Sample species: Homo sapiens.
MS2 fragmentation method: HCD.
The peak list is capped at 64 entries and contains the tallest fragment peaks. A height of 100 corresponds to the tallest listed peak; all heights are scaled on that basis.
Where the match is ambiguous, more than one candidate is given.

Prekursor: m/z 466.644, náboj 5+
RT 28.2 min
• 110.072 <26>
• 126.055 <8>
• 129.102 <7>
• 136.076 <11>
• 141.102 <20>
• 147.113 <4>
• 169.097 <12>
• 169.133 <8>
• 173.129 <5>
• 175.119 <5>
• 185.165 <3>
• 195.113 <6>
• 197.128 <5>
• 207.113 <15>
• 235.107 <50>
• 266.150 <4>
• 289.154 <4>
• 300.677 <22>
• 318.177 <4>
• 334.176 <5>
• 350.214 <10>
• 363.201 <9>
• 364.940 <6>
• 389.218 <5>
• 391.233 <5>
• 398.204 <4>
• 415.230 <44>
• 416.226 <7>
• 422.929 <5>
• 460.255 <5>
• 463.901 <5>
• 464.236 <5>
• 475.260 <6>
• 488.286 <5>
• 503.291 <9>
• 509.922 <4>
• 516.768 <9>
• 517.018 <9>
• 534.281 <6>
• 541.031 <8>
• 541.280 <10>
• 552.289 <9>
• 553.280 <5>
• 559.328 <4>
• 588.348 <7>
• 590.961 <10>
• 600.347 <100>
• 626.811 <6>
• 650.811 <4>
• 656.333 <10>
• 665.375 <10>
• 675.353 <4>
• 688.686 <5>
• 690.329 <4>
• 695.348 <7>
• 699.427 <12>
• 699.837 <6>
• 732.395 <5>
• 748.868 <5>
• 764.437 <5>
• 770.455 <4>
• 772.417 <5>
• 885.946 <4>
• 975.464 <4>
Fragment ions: imm. H (110.072) | y1-18 (129.102) | a2 (141.102) | y1 (147.113) | b2 (169.097) | b3 (266.150) | y3 (318.177) | b4 (363.201) | int PPPP (389.218) | int PPPV (391.233) | y4-17 (398.204) | y4 (415.230) | b5 (460.255) | y13^3+ (463.901) | y13^3+ isotope (464.236) | int PPPPV (488.286) | y5 (552.289) | b6 (559.328) | y16^3+ (590.961) | y12^2+ (626.811) | y18^3+ (656.333) | y6 (665.375) | y19^3+ (688.686) | y13^2+ (695.348) | y7 (764.437) | y16^2+ (885.946)
Top candidate: APPPPVLMHHGESSQVLHPGNK
Confidence in the match: 99%
Theoretical neutral mass: 2328.1797 Da | Intensity explained: 37% | Source protein: Alpha-1B-glycoprotein (A1BG, P04217) | Organism: Homo sapiens